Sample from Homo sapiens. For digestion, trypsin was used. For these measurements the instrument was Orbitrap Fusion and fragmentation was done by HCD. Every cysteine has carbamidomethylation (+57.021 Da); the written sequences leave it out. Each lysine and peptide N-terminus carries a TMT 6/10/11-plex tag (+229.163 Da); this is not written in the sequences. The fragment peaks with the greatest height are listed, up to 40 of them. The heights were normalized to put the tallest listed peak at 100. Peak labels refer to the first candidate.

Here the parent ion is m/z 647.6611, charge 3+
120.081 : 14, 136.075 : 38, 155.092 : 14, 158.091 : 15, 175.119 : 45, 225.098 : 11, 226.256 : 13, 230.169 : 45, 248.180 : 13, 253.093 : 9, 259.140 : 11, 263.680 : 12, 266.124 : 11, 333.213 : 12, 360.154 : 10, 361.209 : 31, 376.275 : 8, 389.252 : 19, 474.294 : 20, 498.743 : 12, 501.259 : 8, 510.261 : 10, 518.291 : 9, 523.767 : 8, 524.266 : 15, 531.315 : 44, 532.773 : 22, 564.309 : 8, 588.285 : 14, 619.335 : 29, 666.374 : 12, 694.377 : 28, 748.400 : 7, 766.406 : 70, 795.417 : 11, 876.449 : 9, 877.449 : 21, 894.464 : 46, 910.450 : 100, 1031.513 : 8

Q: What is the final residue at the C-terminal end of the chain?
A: Arginine (R)

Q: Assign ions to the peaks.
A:
175.119,y1 +R
389.252,y3 +LT
518.291,y4 +E
619.335,y5 +T
766.406,y6 +F
894.464,y7 +Q
1031.513,y8 +H
361.209,b1 +M
474.294,b2 +L
531.315,b3 +G
694.377,b4 +Y
795.417,b5 +T
910.450,b6 +D
588.285,b8 2+ +HQ
158.091,y1-NH3
259.140,y2-NH3
501.259,y4-NH3
748.400,y6-H2O
876.449,y7-H2O
333.213,a1
225.098,int(DH-CO)
253.093,int(DH)
266.124,int(HQ)
120.081,imm(F)
136.075,imm(Y)
230.169,tag ion

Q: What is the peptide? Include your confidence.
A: {"MLGYTDHQFTELTR": "99%"}

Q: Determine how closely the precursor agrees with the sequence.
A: Expected m/z 647.6628; deviation -2.6 ppm.

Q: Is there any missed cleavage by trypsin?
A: No site was missed.

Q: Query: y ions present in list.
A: y1, y3, y4, y5, y6, y7 and y8.